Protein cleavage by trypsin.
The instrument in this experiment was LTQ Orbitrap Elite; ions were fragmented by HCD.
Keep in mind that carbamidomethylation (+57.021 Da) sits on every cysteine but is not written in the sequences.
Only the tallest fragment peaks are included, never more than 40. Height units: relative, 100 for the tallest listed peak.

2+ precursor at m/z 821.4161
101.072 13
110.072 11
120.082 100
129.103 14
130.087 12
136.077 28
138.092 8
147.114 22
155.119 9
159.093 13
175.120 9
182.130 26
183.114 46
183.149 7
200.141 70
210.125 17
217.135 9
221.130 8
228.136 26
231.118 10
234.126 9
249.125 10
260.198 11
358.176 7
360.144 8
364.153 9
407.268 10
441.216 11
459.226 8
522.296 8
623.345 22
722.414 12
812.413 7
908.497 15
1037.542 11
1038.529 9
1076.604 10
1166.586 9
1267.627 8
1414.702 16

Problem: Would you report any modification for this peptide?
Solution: No reportable modification.

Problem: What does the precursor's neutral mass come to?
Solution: Mass (neutral) 1640.818 Da, computed as (m/z − 1.00728) × 2.

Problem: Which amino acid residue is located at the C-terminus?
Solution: Lysine (K)

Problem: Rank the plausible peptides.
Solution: QVFTEEWVTDFIK (confidence 0.99)

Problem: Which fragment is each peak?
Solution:
- 147.114: y1
- 260.198: y2
- 407.268: y3
- 522.296: y4
- 623.345: y5
- 722.414: y6
- 908.497: y7
- 1037.542: y8
- 1166.586: y9
- 1267.627: y10
- 1414.702: y11
- 228.136: b2
- 129.103: y1-H2O
- 130.087: y1-NH3
- 210.125: b2-H2O
- 358.176: b3-NH3
- 459.226: b4-NH3
- 101.072: a1
- 200.141: a2
- 812.413: parent-H2O++
- 221.130: internal FT-CO
- 249.125: internal FT
- 360.144: internal TEE
- 364.153: internal TDF
- 120.082: Imm-F
- 159.093: Imm-W

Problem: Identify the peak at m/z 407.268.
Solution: Peak m/z 407.268 -> y3: the last 3 residues (FIK), charge 1+.